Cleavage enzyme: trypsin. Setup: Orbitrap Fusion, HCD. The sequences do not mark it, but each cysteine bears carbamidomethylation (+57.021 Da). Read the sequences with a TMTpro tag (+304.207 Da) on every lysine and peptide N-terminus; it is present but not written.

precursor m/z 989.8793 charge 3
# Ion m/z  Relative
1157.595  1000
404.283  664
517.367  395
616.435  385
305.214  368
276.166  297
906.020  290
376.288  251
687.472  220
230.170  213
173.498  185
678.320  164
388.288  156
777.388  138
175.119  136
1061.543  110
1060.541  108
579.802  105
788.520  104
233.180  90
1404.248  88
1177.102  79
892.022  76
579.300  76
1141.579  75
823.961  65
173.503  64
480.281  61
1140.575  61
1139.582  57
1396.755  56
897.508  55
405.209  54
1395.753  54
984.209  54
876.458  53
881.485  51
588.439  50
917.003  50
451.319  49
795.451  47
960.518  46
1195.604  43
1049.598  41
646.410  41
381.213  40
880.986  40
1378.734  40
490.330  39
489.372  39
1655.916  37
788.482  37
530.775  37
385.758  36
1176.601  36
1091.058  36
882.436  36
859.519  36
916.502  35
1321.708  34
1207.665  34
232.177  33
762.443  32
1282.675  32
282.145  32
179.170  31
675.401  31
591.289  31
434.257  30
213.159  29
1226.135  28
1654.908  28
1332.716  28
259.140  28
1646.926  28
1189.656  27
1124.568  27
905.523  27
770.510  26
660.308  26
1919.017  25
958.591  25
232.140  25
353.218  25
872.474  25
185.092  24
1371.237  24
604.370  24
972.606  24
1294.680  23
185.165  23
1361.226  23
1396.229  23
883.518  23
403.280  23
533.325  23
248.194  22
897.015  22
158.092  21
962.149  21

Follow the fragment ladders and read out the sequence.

The uncharged mass of the precursor at m/z 989.8793 (3+) is 2966.616 Da.

Reading the y ions from the C-terminus, with water plus a proton (19.018) as the start:
y1 175.119: +156.101 = R
y2 276.166: +101.047 = T
y3 405.209: +129.043 = E
y4 591.289: +186.080 = W
y5 678.320: +87.031 = S
y6 777.388: +99.068 = V
y7 876.458: +99.070 = V
y9 1060.541: +184.083 = a gap that could be P + S
y10 1157.595: +97.054 = P
y12 1646.926: +489.331 = a gap that could be G + K(+304.21)
How far from the last y ion to MH+? 1320.70 = a stretch that the mass alone does not identify

Series: b; read from: N-terminus; start: a proton (1.007):
b1 404.283: +403.276 = V with the terminal +304.21
b2 517.367: +113.084 = L/I
b3 616.435: +99.068 = V
b4 687.472: +71.037 = A
b5 788.520: +101.048 = T
b7 1049.598: +261.078 = a gap that could be C(+57.02) + T, or M(+15.99) + N
b9 1207.665: +158.067 = a gap that could be A + S, or G + T
b10 1321.708: +114.043 = N
b11 1378.734: +57.026 = G

The complement of y 1157.595 lies 432.30 from b 1378.734: K(+304.21)

Combined: VLVAT(261.078 Da)(158.067 Da)NGKP(184.083 Da)VVSWETR. These steps give only the mass of each gap. Mass does not tell L from I, so L stands for either.

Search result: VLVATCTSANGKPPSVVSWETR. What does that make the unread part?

Gap 261.078 -> C(+57.02)T (261.078)
Gap 158.067 -> SA (158.069)
Gap 184.083 -> PS (184.085)
The whole peptide comes to 2966.614 Da, against 2966.616 measured.

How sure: 99%
Fragment matches:
- y1+ +R, 175.119
- y2+ +T, 276.166
- y3+ +E, 405.209
- y4+ +W, 591.289
- y5+ +S, 678.320
- y6+ +V, 777.388
- y7+ +V, 876.458
- y9+ +PS, 1060.541
- y9++, 530.775
- y10+ +P, 1157.595
- y10++, 579.300
- y11++ +K, 795.451
- y12+ +G, 1646.926
- y12++, 823.961
- y13++ +N, 880.986
- y14++ +A, 916.502
- y15+ +S, 1919.017
- y19++, 1176.601
- y20++ +V, 1226.135
- y21++ +L, 1282.675
- b1+ +V, 404.283
- b2+ +L, 517.367
- b3+ +V, 616.435
- b4+ +A, 687.472
- b5+ +T, 788.520
- b7+ +CT, 1049.598
- b9+ +SA, 1207.665
- b10+ +N, 1321.708
- b11+ +G, 1378.734
- b12++ +K, 906.020
- y1-NH3+, 158.092
- y2-NH3+, 259.140
- y5-H2O+, 660.308
- y10-H2O+, 1139.582
- y10-NH3+, 1140.575
- y13-NH3++, 872.474
- b5-H2O+, 770.510
- b9-H2O+, 1189.656
- b12-H2O++, 897.015
- b12-NH3++, 897.508
- a1+, 376.288
- a2+, 489.372
- a3+, 588.439
- precursor-NH3+++, 984.209
- int PS, 185.092
- int LV-CO, 185.165
- int LV, 213.159
- int PPS, 282.145
- int PPSV, 381.213
- int PPSVV, 480.281
- int GK, 490.330
- int NGK, 604.370
- whole tag, 305.214
- y10++ iso1, 579.802
- y13++ iso1, 881.485
- y14++ iso1, 917.003
- y9+ iso1, 1061.543
- y10-NH3+ iso1, 1141.579
- y19++ iso1, 1177.102